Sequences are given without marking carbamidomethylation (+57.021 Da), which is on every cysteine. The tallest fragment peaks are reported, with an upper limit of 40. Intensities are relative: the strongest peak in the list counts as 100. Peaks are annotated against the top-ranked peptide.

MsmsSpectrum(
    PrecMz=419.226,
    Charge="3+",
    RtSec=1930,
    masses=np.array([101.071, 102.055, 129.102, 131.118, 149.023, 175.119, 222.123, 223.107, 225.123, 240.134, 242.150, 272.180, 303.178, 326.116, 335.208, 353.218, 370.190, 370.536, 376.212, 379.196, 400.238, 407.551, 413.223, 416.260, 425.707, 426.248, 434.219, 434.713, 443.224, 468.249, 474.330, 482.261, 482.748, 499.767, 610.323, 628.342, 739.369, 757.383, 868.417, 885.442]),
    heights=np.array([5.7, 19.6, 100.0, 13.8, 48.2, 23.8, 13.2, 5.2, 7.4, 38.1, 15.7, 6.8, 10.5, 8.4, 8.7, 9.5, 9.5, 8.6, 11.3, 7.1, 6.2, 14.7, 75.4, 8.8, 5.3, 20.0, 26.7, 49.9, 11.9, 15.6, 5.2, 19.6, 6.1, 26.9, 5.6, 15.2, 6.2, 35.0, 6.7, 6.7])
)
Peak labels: 175.119 -> y1 | 303.178 -> y3 | 885.442 -> y8 | 443.224 -> y8++ | 499.767 -> y9++ | 868.417 -> y8-NH3 | 434.219 -> y8-H2O++ | 434.713 -> y8-NH3++ | 240.134 -> b2-H2O | 353.218 -> b3-H2O | 468.249 -> b8-H2O++ | 413.223 -> precursor-H2O+++ | 101.071 -> imm Q | 102.055 -> imm E
ID: KELPQDLEGAR
Match probability: 70%
Runners-up: KELQPDLEGAR (prob. 20%)

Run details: Taxon: Homo sapiens. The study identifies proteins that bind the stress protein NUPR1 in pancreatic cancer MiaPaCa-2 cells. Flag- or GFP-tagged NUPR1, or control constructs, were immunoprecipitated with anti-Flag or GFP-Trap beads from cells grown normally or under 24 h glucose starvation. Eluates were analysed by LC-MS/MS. Sample details: strain: MiaPaCa-2; material: cell lysate immunoprecipitate; genotype: GFP-NUPR1 overexpression; treatment: glucose starvation; time: 24 h; extract: anti-GFP immunoprecipitation (GFP-Trap). The proteins were cleaved with trypsin. These are HCD spectra acquired on Q Exactive Plus.